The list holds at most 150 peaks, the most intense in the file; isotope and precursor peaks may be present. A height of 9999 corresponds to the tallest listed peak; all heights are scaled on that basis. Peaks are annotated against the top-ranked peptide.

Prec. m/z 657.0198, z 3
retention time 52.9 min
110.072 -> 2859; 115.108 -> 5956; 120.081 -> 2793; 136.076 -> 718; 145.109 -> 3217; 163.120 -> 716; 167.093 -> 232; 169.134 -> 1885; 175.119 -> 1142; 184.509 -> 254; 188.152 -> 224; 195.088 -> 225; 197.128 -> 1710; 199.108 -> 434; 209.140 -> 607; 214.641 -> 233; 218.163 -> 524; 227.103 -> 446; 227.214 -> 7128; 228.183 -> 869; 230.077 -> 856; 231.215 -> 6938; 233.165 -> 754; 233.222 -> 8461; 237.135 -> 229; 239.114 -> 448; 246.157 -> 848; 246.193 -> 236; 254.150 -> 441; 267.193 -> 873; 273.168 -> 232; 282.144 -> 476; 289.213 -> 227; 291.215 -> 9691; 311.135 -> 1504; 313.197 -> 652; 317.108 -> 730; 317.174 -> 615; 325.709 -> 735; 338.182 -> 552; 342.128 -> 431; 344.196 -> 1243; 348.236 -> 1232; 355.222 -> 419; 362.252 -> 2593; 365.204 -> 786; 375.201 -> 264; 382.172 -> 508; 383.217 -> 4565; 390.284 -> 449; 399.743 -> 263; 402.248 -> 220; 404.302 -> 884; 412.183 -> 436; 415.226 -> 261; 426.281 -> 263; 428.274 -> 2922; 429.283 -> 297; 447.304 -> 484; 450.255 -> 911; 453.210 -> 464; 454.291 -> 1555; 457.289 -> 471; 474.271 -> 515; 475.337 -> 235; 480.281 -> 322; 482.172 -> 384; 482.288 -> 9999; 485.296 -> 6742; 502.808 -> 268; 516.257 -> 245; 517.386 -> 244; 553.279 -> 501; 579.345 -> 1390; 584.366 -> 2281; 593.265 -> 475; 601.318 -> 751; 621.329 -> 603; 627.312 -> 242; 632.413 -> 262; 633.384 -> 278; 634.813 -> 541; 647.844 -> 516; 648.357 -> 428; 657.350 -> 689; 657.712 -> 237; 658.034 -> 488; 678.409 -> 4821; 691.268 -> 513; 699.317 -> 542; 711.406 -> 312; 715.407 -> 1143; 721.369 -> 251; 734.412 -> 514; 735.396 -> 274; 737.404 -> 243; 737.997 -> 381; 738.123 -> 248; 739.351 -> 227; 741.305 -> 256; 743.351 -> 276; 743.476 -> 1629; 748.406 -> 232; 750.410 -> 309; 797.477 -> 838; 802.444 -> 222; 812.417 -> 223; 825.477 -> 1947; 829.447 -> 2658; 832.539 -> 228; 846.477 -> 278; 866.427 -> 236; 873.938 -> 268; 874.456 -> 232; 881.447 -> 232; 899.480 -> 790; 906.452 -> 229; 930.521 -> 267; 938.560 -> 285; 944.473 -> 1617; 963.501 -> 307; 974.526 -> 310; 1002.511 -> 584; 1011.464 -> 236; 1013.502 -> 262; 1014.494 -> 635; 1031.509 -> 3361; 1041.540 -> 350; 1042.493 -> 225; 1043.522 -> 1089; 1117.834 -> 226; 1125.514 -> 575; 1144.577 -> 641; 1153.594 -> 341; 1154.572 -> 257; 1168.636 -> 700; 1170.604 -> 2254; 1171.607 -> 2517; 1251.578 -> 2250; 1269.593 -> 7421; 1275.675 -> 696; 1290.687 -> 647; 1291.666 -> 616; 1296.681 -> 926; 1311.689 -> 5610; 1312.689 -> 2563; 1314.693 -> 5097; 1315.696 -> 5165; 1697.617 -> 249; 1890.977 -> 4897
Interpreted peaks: imm H 110.072, reporter 115.108, imm F 120.081, intact tag 145.109, y(2) 2+ 214.641, a(1) 218.163, b(1) 246.157, y(1) 291.215, SDN internal 317.108, PVF internal 344.196, a(2) 355.222, b(2)-H2O 365.204, b(2) 383.217, y(6) 2+ 415.226, y(2) 428.274, a(3) 454.291, b(3) 482.288, y(3) 485.296, y(8) 2+ 516.257, b(4) 579.345, y(4) 584.366, b(5) 678.409, y(5) 715.407, y(12)-H2O 2+ 735.396, a(6) 797.477, y(6)-NH3 812.417, b(6) 825.477, y(6) 829.447, b(7) 938.560, y(7) 944.473, y(8)-H2O 1013.502, y(8)-NH3 1014.494, y(8) 1031.509, y(9) 1144.577, y(10) 1291.666
Potential peptides:
1. (+144.10)-THVPVFISDNMVGHK(+144.10) (prob. 0.90)
Modifications: an iTRAQ 4-plex tag on the N-terminus and an iTRAQ 4-plex tag on K15 | Calculated mass: 1968.0495 Da | Matched intensity: 41% | Bonds covered: 14 of 14 | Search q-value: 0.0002 | Neutral mass: 1968.038 Da | Order taken from the database: none

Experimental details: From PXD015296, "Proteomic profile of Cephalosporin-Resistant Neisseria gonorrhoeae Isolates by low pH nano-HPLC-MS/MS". Species sampled: Neisseria gonorrhoeae. Recorded for this sample: material: cells; medium: GC agar; time: 20 h growth; extract: whole-cell lysate, tryptic peptides; itraq channels: reference strain ATCC 49226 (114) and three cephalosporin-resistant clinical isolates (115, 116, 117). Proteins were subjected to digestion with trypsin. Source instrument: Q Exactive.